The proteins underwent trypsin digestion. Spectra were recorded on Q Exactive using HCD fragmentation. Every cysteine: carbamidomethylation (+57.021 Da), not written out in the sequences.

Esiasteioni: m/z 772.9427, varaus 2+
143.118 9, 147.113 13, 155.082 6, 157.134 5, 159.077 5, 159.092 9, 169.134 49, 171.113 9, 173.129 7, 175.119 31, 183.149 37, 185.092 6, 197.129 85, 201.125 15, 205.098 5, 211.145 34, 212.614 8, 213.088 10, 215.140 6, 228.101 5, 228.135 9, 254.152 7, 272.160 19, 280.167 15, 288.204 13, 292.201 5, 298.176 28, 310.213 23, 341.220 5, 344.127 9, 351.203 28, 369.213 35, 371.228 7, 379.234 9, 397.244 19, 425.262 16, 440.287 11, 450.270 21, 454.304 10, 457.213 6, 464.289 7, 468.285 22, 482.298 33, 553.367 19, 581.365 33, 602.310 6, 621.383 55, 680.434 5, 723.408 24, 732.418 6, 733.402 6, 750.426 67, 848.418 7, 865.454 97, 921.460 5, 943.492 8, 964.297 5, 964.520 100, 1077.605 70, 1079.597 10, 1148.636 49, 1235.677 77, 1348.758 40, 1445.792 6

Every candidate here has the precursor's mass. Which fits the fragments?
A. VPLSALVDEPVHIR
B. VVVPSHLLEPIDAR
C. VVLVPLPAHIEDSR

VPLSALVDEPVHIR, option A.

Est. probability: 0.99
Peak assignments: 964.52 -> y8 | 865.45 -> y7 | 197.13 -> b2 | 1235.68 -> y11 | 1077.61 -> y9 | 750.43 -> y6 | 621.38 -> y5 | 1148.64 -> y10 | 169.13 -> a2 | 1348.76 -> y12 | 183.15 -> internal PL-CO | 369.21 -> internal PLSA | 211.15 -> internal PL | 482.30 -> internal PLSAL | 581.37 -> b6 | 175.12 -> y1 | 298.18 -> internal PLS | 723.41 -> y13 2+ | 310.21 -> b3 | 468.29 -> b5 | 450.27 -> b5-H2O | 272.16 -> internal LSA | 553.37 -> a6 | 397.24 -> b4 | 425.26 -> y3 | 201.13 -> internal LS | 280.17 -> internal PLS-H2O | 288.20 -> y2 | 440.29 -> a5 | 379.23 -> b4-H2O | 254.15 -> internal LSA-H2O | 371.23 -> internal SALV | 848.42 -> y7-NH3 | 173.13 -> internal LS-CO | 733.40 -> y6-NH3 | 732.42 -> y6-H2O | 292.20 -> b3-H2O | 680.43 -> b7 | 159.08 -> internal SA